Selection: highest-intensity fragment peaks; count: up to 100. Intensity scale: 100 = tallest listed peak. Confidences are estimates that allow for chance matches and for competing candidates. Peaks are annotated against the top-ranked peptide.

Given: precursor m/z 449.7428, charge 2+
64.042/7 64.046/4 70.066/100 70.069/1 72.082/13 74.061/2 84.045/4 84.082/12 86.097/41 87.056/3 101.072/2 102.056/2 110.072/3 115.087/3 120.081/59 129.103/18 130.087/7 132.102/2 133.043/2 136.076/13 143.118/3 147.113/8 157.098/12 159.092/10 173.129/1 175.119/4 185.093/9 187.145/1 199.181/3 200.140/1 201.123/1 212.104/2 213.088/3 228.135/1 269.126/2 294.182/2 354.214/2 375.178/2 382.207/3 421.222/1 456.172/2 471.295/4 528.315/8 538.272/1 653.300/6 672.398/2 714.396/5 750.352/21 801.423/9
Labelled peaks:
147.113 → y1 +K
471.295 → y4 +PNI
528.315 → y5 +G
714.396 → y6 +W
801.423 → y7 +S
185.093 → b2 +PS
129.103 → y1-H2O
130.087 → y1-NH3
157.098 → a2
200.140 → int NI-CO
212.104 → int PN
228.135 → int NI
269.126 → int GPN
382.207 → int GPNI
70.066 → imm P
84.082 → imm K-NH3
86.097 → imm L/I
87.056 → imm N
159.092 → imm W
Peptide: PSWGPNIK (99%)
Formula: C42H63N11O11
Theoretical neutral mass: 897.4709 Da
Error: +0.2 ppm
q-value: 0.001
Neutral mass: 897.471 Da

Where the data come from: Source species: Mus musculus. Sample conditions: strain: NOD; material: pancreatic islets. Proteolysis: trypsin. Instrument used: timsTOF. Fragment m/z values are singly charged equivalents where a charge could be assigned, and as recorded otherwise.